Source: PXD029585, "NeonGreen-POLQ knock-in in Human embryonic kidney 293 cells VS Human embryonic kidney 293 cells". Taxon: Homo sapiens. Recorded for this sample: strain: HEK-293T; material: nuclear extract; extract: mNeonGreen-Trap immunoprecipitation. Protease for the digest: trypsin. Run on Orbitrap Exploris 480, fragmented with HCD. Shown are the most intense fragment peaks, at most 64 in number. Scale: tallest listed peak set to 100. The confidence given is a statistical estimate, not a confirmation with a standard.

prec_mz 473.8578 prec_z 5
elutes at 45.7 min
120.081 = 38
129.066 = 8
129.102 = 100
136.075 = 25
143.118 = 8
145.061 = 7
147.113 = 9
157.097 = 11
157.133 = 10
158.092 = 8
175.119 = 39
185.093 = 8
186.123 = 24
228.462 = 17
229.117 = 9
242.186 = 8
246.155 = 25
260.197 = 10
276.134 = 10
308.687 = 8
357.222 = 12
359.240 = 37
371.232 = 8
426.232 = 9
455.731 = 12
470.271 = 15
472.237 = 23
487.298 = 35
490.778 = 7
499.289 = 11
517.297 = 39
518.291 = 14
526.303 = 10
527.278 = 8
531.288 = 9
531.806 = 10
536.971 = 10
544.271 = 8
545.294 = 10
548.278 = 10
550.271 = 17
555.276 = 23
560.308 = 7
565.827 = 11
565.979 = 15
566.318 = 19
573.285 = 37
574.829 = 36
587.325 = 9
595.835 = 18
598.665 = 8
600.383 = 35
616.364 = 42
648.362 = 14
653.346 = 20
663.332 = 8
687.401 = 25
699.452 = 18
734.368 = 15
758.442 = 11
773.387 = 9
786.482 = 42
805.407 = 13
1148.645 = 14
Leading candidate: KLDDTPSGAGKFPAGHSVIQLAR
Est. probability: 99%
Chemical formula: C104H169N31O32
Intensity explained: 55%
Cleavages seen: 16 of 22
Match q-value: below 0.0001
From protein: Chromobox protein homolog 8 (CBX8, Q9HC52)
Ion assignments:
| m/z | ion |
|---|---|
| 120.081 | immonium F |
| 129.066 | GA internal |
| 145.061 | SG internal |
| 157.097 | PS-CO internal |
| 158.092 | y1-NH3 |
| 175.119 | y1 |
| 185.093 | PS internal |
| 186.123 | GK internal |
| 229.117 | LD internal |
| 242.186 | b2 |
| 246.155 | y2 |
| 359.240 | y3 |
| 470.271 | y4-NH3 |
| 472.237 | b4 |
| 487.298 | y4 |
| 490.778 | y9++ |
| 517.297 | y10-H2O++ |
| 526.303 | y10++ |
| 536.971 | y16+++ |
| 545.294 | a5 |
| 555.276 | b5-H2O |
| 565.827 | y11-H2O++ |
| 565.979 | y17+++ |
| 566.318 | y11-NH3++ |
| 573.285 | b5 |
| 574.829 | y11++ |
| 600.383 | y5 |
| 648.362 | y12++ |
| 699.452 | y6 |
| 786.482 | y7 |
| 1148.645 | y11 |
Apparently also in the isolation window: LKEYEAAVEQLK, 3+, precursor 474.26. Ions: y1 147.113, y2 260.197, y5 616.364, b5 663.332, y6 687.401, b6 734.368, y7 758.442, b7 805.407